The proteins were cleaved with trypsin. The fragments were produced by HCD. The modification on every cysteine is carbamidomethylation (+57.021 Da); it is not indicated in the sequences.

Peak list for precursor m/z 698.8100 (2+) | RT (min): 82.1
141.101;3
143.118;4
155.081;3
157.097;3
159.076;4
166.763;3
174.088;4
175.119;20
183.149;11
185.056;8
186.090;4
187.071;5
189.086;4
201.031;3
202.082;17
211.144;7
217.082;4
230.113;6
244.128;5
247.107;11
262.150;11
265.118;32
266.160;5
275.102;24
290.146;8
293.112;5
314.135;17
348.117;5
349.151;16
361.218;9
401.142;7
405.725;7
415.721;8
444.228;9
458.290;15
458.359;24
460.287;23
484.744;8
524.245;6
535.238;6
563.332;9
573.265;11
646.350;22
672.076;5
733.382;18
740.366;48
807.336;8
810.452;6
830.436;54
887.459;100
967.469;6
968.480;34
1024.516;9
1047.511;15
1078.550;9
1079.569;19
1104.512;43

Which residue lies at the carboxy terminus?
R, arginine.

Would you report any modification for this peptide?
Yes, specifically deamidation on Q9.

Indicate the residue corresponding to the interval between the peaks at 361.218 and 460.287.
Between the peaks lies a gap of 99.069, matching valine (V), for which the residue mass is 99.068.

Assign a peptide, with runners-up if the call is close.
1) EYGCGPSGQ(+0.98)VVSR: high, 99%

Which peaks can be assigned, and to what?
y1 at 175.119, y2 at 262.150, y3 at 361.218, y4 at 460.287, y6 at 646.350, y7 at 733.382, y8 at 830.436, y8²⁺ at 415.721, y9 at 887.459, y9²⁺ at 444.228, y10²⁺ at 524.245, y11 at 1104.512, b2 at 293.112, b2-H2O at 275.102, a2 at 265.118, int(GP) at 155.081, int(GQ(+0.98)-CO) at 159.076, int(GQ(+0.98)) at 187.071